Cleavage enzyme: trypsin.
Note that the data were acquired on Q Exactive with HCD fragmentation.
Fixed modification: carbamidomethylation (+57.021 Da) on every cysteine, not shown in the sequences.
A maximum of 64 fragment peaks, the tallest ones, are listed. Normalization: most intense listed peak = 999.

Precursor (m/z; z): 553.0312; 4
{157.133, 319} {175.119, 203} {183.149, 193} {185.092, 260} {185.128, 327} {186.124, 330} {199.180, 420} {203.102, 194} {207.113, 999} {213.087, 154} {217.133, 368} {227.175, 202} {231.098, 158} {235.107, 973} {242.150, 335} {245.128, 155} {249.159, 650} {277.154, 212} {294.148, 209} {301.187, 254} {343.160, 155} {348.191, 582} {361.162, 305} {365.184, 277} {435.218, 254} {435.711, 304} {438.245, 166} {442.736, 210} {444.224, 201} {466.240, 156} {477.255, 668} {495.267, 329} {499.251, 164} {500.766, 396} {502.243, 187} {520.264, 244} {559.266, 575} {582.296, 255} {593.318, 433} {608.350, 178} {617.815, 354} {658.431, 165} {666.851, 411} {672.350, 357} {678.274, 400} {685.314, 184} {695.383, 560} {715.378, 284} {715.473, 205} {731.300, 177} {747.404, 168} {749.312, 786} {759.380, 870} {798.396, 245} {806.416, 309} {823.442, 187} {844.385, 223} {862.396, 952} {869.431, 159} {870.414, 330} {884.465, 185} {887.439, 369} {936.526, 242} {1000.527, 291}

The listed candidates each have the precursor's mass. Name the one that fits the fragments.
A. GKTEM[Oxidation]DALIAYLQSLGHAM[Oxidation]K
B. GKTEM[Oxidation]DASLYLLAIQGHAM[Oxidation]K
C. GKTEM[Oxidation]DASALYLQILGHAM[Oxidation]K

It's A: GKTEM[Oxidation]DALIAYLQSLGHAM[Oxidation]K.

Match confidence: confident
Peak labels: b2 = 186.12; y2 = 294.15; y3-CH4SO = 301.19; internal IAY = 348.19; y3 = 365.18; y8-H2O++ = 435.22; y8-NH3++ = 435.71; y4-CH4SO = 438.25; y8++ = 444.22; y5-CH4SO = 495.27; b5-CH4SO = 499.25; y9++ = 500.77; y4 = 502.24; y5 = 559.27; y10++ = 582.30; y6-CH4SO = 608.35; y11++ = 617.82; y6 = 672.35; b6 = 678.27; b7-CH4SO = 685.31; y7-CH4SO = 695.38; b7-H2O = 731.30; b7 = 749.31; y7 = 759.38; b8-CH4SO = 798.40; y8-CH4SO = 823.44; b8-H2O = 844.39; b8 = 862.40; y8-H2O = 869.43; y8-NH3 = 870.41; y8 = 887.44; y9-CH4SO = 936.53; y9 = 1000.53